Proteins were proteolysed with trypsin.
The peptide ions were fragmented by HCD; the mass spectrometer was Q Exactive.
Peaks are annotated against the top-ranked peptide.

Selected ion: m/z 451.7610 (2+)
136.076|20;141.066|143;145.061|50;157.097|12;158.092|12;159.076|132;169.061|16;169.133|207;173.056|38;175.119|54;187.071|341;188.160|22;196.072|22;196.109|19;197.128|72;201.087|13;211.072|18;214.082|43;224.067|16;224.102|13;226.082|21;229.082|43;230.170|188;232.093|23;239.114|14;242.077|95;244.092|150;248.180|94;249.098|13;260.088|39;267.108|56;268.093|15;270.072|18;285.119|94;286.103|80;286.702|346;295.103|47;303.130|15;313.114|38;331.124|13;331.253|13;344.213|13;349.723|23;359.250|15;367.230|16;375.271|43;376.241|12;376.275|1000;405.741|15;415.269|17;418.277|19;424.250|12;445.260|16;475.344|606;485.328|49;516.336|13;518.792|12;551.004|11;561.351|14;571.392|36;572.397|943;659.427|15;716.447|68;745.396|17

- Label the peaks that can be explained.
  376.28: y(1) +K[TMT6plex] | 475.34: y(2) +V | 572.40: y(3) +P | 659.43: y(4) +S | 716.45: y(5) +G | 187.07: b(2) +AD | 244.09: b(3) +G | 331.12: b(4) +S | 359.25: y(1)-NH3 | 349.72: y(5)-H2O(2+) | 169.06: b(2)-H2O | 226.08: b(3)-H2O | 313.11: b(4)-H2O | 159.08: a(2) | 303.13: a(4) | 145.06: internal GS | 169.13: internal PV-CO | 173.06: internal DG | 197.13: internal PV | 242.08: internal DGS-H2O | 260.09: internal DGS | 230.17: intact tag

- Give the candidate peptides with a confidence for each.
  ADGSPVK[TMT6plex]
Certainty: high, 95%

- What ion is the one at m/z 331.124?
  For m/z 331.124, the assignment is b(4): the first 4 residues (ADGS), charge 1+.